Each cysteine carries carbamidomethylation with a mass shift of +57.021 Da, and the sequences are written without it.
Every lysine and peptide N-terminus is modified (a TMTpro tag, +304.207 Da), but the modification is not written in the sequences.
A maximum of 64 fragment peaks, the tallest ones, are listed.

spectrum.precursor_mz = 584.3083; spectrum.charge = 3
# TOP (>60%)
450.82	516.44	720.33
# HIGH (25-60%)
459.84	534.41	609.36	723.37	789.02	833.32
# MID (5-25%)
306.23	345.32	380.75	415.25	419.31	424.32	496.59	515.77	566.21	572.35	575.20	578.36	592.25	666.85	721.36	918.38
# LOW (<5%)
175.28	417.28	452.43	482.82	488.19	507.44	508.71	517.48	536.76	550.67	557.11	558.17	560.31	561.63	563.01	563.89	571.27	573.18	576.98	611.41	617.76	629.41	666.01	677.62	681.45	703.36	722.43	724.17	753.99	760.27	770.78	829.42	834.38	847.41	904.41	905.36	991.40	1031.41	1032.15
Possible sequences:
- TDAPASALWDIMR - very high
PTMs: only the fixed ones | Molecular formula: C71[13C]7H124N18[15N]2O23S | Calculated monoisotopic mass: 1749.9044 Da | Mass error: -0.8 ppm | Intensity explained: 81% | Protein's organism: Homo sapiens
Marked peaks: 306.23 = y2, 419.31 = y3, 534.41 = y4, 720.33 = y5, 833.32 = y6, 417.28 = y6++, 904.41 = y7, 991.40 = y8, 592.25 = b3, 760.27 = b5, 380.75 = b5++, 847.41 = b6, 424.32 = b6++, 918.38 = b7, 459.84 = b7++, 1031.41 = b8, 516.44 = b8++, 609.36 = b9++, 666.85 = b10++, 723.37 = b11++, 789.02 = b12++, 415.25 = b6-H2O++, 450.82 = b7-H2O++, 578.36 = prec-H2O+++, 721.36 = y5 13C, 834.38 = y6 13C

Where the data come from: The sample comes from Homo sapiens. Sample details: material: cultured cells; health: pancreatic ductal adenocarcinoma (KRAS mutant); extract: total peptides (global proteome); multiplexed conditions: SCH772984 1 uM vs vehicle (DMSO), 1 h and 24 h; fraction: 8. Protease for the digest: trypsin. Instrument and fragmentation method: Orbitrap Fusion Lumos, CID. Expect fragment mass errors of up to 0.5 m/z.